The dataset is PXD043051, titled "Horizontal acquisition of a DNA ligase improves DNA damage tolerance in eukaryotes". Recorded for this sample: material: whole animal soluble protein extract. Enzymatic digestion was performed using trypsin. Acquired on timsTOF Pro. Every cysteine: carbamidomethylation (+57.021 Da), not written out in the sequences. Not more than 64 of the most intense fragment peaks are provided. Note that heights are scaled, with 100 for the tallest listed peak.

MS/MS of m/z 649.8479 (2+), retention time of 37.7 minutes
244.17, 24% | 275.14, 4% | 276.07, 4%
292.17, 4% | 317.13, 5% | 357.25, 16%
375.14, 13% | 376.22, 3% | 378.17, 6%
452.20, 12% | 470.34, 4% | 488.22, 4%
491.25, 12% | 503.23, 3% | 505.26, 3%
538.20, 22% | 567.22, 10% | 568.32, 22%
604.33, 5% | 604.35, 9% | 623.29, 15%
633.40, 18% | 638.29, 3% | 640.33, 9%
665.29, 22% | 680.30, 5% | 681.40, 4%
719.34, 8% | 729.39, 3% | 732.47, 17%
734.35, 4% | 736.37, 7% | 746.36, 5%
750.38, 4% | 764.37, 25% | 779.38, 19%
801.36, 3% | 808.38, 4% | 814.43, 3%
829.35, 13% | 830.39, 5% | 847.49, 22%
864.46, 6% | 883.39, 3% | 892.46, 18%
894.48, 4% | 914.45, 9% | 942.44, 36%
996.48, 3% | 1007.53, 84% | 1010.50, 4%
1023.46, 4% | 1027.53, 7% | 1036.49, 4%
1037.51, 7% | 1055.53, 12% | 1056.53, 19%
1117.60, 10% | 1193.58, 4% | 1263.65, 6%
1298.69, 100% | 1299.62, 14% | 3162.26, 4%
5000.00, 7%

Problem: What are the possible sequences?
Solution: {"YKCDVYLLPK": 0.99}

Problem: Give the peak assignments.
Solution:
244.17  y2
275.14  b2-NH3
276.07  internal CD
292.17  b2
357.25  y3
375.14  internal CDV
376.22  internal VYL
378.17  internal DVY
452.20  b3
470.34  y4
491.25  internal DVYL
503.23  internal KCDV
538.20  internal CDVY
567.22  b4
568.32  y9++
633.40  y5
732.47  y6
801.36  a6
829.35  b6
847.49  y7
914.45  a7
942.44  b7
1007.53  y8
1027.53  a8
1037.51  b8-H2O
1055.53  b8
1117.60  y9-H2O
1298.69  parent

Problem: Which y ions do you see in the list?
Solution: y2, y3, y4, y5, y6, y7, y8 and y9.

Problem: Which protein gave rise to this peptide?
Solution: Adenosylhomocysteinase (EDS130_LOCUS4973, A0A814U6Y0, Adineta ricciae), residues 488 to 497; it is shared, with other genes numbering 12.

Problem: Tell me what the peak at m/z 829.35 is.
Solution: Identity of m/z 829.35: b6 - the first 6 residues (YKCDVY), charge 1+.